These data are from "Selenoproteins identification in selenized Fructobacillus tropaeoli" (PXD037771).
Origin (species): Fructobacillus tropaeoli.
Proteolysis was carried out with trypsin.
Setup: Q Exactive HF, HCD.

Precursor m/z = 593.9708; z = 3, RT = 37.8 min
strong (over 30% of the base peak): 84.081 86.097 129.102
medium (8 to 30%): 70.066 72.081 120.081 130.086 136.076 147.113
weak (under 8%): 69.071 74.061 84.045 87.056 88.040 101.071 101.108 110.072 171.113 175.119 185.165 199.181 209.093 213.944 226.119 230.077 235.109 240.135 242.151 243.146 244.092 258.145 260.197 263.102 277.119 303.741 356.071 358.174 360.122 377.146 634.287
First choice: KNDFEKPM(ox)DLTNAIK
P(correct): 0.90
PTMs: oxidation on M8
Elemental formula: C77H126N20O26S
Theoretical neutral mass: 1778.8873 Da
Precursor error: +1.8 ppm
Explained intensity: 81%
Protein: D-alanine--D-alanyl carrier protein ligase (dltA, A0ABN9YRP7)
Species: Fructobacillus tropaeoli
Neutral mass: 1778.891 Da
Residues the ladder does not order: K1-N2, F4-E5, K6-A13
Interpreted peaks:
  70.066 Imm-P
  74.061 y1^2
  84.045 Imm-E-H2O
  84.081 Imm-K-NH3
  86.097 Imm-L/I
  87.056 Imm-N
  88.040 Imm-D
  101.108 a1
  120.081 Imm-F
  129.102 y1-H2O
  130.086 y1-NH3
  147.113 y1
  226.119 b2-NH3
  243.146 b2
  260.197 y2
  358.174 b3
  360.122 int(PM(ox)D)
  377.146 int(NDF)
  634.287 b5